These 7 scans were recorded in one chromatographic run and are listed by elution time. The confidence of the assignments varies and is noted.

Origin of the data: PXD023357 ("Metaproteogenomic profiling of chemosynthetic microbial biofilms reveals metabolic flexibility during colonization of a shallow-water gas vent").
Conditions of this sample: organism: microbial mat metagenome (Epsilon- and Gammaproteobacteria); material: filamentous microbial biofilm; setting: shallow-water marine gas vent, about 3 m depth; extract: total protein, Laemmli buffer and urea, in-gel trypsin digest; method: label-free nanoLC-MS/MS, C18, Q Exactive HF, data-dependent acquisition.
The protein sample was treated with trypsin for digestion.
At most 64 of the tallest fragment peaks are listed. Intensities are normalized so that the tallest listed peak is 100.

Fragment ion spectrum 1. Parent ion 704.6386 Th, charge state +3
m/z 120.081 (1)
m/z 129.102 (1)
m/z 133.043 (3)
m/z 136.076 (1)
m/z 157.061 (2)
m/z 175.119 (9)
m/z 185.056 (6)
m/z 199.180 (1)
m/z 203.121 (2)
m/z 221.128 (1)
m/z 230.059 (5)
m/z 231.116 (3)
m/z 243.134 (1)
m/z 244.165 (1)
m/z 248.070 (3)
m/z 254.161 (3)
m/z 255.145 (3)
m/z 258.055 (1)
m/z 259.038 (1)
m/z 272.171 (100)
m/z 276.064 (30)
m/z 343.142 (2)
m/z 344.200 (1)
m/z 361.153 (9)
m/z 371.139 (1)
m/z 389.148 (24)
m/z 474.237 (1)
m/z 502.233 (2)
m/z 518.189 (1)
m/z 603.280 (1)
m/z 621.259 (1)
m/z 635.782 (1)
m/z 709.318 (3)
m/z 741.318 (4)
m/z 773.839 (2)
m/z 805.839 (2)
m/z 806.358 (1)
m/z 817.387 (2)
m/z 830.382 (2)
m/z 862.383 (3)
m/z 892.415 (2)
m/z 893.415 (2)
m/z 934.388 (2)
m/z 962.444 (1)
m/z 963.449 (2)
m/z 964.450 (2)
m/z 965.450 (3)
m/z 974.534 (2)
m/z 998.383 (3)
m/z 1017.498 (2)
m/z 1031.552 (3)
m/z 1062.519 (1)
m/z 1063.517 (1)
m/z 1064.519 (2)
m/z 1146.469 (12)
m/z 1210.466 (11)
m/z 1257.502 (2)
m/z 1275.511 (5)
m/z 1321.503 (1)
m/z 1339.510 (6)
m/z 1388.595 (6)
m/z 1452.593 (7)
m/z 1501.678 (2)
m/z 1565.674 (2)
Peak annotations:
- y1, 175.119
- y2, 272.171
- y12^2, 741.318
- y13^2, 805.839
- y14^2, 862.383
- b2, 276.064
- b3, 389.148
- b4, 502.233
- y2-H2O, 254.161
- y2-NH3, 255.145
- y6-H2O, 817.387
- y12-CH4SO^2, 709.318
- y13-CH4SO^2, 773.839
- y14-CH4SO^2, 830.382
- b2-H2O, 258.055
- b3-H2O, 371.139
- a1, 133.043
- a2, 248.070
- a3, 361.153
- a4, 474.237
- int(LE), 243.134
- imm(Y), 136.076
Rank 1: C(+57.02)DILEPDTM(+15.99)Q(+0.98)GYERDPR
Assignment confidence: leaning

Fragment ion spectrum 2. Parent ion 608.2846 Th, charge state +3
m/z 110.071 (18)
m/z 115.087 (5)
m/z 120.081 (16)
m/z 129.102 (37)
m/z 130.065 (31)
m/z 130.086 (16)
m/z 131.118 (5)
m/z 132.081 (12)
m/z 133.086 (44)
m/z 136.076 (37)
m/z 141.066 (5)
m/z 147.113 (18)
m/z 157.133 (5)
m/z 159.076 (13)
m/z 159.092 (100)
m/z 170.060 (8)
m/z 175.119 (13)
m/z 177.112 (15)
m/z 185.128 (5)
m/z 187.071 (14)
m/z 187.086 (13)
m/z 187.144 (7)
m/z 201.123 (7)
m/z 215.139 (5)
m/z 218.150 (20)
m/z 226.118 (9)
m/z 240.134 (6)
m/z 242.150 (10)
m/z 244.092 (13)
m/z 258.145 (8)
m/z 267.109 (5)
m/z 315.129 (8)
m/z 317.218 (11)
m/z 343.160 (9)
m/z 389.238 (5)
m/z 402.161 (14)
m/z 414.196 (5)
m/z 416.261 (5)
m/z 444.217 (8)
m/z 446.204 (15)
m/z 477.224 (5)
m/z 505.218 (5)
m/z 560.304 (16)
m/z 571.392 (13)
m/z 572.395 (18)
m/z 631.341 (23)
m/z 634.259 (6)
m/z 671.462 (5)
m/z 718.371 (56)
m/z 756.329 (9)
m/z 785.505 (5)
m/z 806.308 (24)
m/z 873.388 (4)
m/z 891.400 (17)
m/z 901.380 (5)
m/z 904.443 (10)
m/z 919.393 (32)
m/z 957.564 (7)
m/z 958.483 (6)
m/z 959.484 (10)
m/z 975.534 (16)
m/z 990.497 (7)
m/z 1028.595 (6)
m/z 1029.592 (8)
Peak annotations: no assignments
Rank 1: no reliable match

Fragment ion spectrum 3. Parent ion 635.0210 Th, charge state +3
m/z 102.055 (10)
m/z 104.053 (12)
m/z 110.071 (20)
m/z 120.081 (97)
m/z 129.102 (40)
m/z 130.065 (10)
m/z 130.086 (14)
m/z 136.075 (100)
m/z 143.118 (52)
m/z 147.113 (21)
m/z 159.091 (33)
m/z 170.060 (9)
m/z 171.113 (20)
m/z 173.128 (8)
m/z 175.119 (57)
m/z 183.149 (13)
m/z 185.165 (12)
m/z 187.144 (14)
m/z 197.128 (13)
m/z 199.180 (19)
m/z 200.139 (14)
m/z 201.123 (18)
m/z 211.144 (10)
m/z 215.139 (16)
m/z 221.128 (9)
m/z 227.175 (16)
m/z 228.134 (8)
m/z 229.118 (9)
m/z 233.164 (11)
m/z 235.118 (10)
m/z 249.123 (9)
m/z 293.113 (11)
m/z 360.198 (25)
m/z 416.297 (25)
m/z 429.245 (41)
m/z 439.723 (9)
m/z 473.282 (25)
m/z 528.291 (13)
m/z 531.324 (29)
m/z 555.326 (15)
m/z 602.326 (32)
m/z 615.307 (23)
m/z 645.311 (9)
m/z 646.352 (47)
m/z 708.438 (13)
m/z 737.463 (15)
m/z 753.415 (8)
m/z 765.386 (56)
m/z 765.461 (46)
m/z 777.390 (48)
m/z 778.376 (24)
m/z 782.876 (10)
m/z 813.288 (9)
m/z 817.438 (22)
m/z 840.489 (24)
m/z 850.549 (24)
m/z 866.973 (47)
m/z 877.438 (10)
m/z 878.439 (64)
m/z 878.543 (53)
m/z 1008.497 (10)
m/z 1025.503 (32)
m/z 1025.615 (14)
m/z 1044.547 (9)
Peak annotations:
- y1, 175.119
- y3, 416.297
- y4, 531.324
- y5, 646.352
- y6, 777.390
- y7, 878.439
- y7^2, 439.723
- y8, 1025.503
- y13^2, 817.438
- y14^2, 866.973
- b2, 171.113
- b5, 555.326
- b7, 765.461
- b8, 878.543
- b9, 1025.615
- y3-NH3^2, 200.139
- a2, 143.118
- a7, 737.463
- a8, 850.549
- int(PL-CO), 183.149
- int(LI-CO), 199.180
- int(VE-CO), 201.123
- int(PL), 211.144
- int(FT-CO), 221.128
- int(LI), 227.175
- int(VE), 229.118
- int(FT), 249.123
- imm(E), 102.055
- imm(M), 104.053
- imm(F), 120.081
Rank 1: GLVERPLIFTMDDLKR
Assignment confidence: confident

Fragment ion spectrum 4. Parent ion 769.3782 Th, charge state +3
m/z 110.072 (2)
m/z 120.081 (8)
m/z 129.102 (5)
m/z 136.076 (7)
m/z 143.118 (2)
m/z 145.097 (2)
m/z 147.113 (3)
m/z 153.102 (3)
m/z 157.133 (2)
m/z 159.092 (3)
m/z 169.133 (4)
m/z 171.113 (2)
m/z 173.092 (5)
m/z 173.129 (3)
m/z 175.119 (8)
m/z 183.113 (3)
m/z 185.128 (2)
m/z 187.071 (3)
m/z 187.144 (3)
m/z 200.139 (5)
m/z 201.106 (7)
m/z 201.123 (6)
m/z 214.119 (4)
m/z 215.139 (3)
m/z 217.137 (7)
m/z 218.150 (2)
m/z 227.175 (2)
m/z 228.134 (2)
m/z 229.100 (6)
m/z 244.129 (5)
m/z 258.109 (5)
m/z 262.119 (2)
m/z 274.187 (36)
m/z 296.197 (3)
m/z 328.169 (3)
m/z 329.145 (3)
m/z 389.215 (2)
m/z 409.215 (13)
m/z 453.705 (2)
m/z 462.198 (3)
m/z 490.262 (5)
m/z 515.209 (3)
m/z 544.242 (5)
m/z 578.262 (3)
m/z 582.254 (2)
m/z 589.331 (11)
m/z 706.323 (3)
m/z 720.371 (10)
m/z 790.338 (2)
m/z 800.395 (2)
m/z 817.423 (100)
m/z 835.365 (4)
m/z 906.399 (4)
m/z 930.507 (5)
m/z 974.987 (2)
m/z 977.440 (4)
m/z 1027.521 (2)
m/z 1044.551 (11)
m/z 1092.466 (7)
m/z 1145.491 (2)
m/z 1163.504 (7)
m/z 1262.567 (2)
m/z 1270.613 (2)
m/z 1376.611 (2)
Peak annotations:
- y1, 175.119
- y2, 274.187
- y8, 930.507
- y9, 1044.551
- b5, 578.262
- b6, 706.323
- b7, 835.365
- b8, 906.399
- b9, 977.440
- b10, 1092.466
- b11, 1163.504
- b12, 1262.567
- b13, 1376.611
- y4-NH3^2, 244.129
- y9-NH3, 1027.521
- b11-H2O, 1145.491
- a2, 217.137
- int(AAD), 258.109
- int(VPM), 328.169
- int(QEA), 329.145
- int(EGFQ), 462.198
- imm(F), 120.081
Rank 1: LMEGFQEAADAVNVPMVT(+27.99)TVR
Assignment confidence: tentative
Other contenders: LMEGFQEAADAVNVPMVTT(+27.99)VR - tentative

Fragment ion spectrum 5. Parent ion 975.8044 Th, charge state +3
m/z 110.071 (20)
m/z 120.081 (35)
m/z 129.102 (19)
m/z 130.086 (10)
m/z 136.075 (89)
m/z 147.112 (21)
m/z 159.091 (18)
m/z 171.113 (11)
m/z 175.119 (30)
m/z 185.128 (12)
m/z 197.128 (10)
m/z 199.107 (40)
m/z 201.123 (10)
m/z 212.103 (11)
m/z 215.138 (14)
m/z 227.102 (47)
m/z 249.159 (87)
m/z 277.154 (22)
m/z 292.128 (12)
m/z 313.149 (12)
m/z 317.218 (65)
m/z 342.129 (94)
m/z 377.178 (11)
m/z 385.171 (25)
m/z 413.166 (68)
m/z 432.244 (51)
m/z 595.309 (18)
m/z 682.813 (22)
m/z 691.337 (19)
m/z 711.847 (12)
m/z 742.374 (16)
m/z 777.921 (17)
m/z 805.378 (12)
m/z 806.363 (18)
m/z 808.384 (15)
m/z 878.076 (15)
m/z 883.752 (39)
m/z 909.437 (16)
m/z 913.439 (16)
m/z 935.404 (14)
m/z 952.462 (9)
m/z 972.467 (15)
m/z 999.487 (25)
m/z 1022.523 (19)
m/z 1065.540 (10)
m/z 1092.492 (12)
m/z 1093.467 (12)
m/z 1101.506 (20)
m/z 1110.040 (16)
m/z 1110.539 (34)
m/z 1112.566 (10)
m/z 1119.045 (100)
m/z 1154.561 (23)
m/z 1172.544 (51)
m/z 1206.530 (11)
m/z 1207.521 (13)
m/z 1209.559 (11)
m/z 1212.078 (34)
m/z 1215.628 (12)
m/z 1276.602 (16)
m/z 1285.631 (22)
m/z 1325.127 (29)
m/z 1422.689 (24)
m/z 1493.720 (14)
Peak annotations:
- y1, 147.112
- y10, 1206.530
- y16^2, 913.439
- y20^2, 1119.045
- y21^2, 1154.561
- y22^2, 1212.078
- y24^2, 1325.127
- y24^3, 883.752
- b2, 277.154
- b23^2, 1276.602
- y1-H2O, 129.102
- y1-NH3, 130.086
- y20-H2O^2, 1110.040
- y20-NH3^2, 1110.539
- a2, 249.159
- int(PNT), 313.149
- int(PED), 342.129
- int(PEDA), 413.166
- imm(H), 110.071
- imm(F), 120.081
- imm(Y), 136.075
Rank 1: LYPEDAPNTVANLAHLAQEGFYDNLK, carrying a sodium ion in place of a proton (+21.982 Da) at an undetermined site
Assignment confidence: tentative

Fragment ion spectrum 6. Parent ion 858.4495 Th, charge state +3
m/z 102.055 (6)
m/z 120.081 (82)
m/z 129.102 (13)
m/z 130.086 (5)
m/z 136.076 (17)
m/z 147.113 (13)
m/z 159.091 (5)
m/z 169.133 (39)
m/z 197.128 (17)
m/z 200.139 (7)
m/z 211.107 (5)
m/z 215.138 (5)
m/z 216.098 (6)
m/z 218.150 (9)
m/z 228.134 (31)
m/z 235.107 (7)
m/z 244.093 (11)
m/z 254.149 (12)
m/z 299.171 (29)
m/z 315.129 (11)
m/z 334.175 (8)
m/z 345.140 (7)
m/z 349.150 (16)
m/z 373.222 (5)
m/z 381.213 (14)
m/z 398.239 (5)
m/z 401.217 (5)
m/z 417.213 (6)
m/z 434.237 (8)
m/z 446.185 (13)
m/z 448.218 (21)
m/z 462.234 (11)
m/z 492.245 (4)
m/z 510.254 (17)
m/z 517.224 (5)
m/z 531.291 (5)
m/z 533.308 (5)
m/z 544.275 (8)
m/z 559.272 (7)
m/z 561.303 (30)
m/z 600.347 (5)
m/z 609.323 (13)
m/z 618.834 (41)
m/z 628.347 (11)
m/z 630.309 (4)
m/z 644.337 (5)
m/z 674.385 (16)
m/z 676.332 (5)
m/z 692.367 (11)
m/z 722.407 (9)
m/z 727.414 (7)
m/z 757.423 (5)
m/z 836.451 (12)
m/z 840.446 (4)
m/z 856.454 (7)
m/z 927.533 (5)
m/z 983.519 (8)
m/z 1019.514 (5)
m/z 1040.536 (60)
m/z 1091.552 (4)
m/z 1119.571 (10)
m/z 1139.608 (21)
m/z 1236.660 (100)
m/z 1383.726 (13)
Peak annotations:
- y1, 147.113
- y3, 381.213
- y4, 510.254
- y5, 609.323
- b3, 244.093
- b7, 676.332
- y1-H2O, 129.102
- y1-NH3, 130.086
- y4-H2O, 492.245
- b14-H2O, 1383.726
- a3, 216.098
- int(GLG), 228.134
- int(AGLG), 299.171
- imm(E), 102.055
- imm(F), 120.081
- imm(Y), 136.076
Rank 1: DAGLGVYSLALLNNVSYNVVEFSK with an M+1 precursor
Assignment confidence: fairly confident

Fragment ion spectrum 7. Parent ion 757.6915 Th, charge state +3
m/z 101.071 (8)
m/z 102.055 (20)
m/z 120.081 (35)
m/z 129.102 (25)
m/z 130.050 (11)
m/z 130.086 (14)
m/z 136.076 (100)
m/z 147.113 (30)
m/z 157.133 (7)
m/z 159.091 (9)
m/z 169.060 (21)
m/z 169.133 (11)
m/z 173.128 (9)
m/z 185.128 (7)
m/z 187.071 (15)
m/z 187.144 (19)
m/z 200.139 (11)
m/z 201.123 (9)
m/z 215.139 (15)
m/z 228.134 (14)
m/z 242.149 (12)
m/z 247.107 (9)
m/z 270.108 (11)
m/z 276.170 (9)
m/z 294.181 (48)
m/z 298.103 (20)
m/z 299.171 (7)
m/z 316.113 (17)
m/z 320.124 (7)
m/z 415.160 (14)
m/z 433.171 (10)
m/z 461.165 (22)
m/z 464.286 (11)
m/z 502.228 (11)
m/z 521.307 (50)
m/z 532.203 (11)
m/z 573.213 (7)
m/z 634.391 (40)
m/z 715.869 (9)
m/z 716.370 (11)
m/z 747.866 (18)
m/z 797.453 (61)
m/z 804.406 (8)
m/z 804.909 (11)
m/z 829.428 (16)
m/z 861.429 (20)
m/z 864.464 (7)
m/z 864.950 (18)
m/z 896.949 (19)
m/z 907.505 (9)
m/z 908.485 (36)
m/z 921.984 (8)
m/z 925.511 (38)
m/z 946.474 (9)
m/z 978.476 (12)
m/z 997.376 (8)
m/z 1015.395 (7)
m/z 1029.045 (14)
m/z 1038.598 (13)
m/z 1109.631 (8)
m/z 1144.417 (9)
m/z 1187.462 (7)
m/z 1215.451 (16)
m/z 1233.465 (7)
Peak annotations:
- y1, 147.113
- y2, 294.181
- y4, 464.286
- y5, 521.307
- y6, 634.391
- y7, 797.453
- y8, 925.511
- y9, 1038.598
- y10, 1109.631
- y13^2, 747.866
- y14^2, 804.406
- y15^2, 861.429
- y16^2, 896.949
- y17^2, 978.476
- b2, 187.071
- b3, 316.113
- b9, 1015.395
- b11, 1233.465
- y1-H2O, 129.102
- y1-NH3, 130.086
- y2-H2O, 276.170
- y8-NH3, 908.485
- y13-CH4SO^2, 715.869
- y15-CH4SO^2, 829.428
- y16-CH4SO^2, 864.950
- y17-CH4SO^2, 946.474
- b2-H2O, 169.060
- b3-H2O, 298.103
- b4-H2O, 461.165
- b5-H2O, 532.203
- b9-H2O, 997.376
- b10-H2O, 1144.417
- b11-H2O, 1215.451
- a1, 102.055
- int(AL-CO), 157.133
- int(LS-CO), 173.128
- int(AL), 185.128
- int(NL-CO), 200.139
- int(LS), 201.123
- int(NL), 228.134
- int(LQ), 242.149
- int(ANL), 299.171
- imm(Q), 101.071
- imm(F), 120.081
- imm(Y), 136.076
- y13-CH4SO^2 iso1, 716.370
- y14^2 iso1, 804.909
Rank 1: EGEYANLSEM(+15.99)ALQYLGGIFK with a sodium ion in place of a proton (+21.982 Da) (unlocalised)
Assignment confidence: fairly confident